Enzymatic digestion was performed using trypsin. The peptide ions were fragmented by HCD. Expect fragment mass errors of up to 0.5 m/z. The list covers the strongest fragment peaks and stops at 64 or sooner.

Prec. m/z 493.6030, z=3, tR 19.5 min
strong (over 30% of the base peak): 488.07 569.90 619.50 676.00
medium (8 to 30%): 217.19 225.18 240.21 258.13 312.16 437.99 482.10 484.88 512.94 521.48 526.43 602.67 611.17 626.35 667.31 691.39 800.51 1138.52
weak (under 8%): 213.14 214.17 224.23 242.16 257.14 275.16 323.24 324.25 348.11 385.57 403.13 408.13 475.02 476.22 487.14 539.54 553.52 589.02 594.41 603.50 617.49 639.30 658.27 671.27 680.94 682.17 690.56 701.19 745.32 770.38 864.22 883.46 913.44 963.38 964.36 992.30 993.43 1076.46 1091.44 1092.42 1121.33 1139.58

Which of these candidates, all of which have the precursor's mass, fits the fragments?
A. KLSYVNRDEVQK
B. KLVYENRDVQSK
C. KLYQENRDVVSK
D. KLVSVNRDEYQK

D, i.e. KLVSVNRDEYQK.

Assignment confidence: high
Peak annotations:
  224.23 b2-H2O
  225.18 b2-NH3
  242.16 b2
  257.14 y2-H2O
  258.13 y2-NH3
  275.16 y2
  312.16 b6-H2O^2 or y7-H2O^3
  323.24 b3-H2O
  324.25 b3-NH3
  437.99 y3
  521.48 b9^2
  526.43 y8^2
  569.90 y9^2
  602.67 b10^2
  619.50 y10^2
  676.00 y11^2
  1138.52 y9
  1139.58 y9 iso1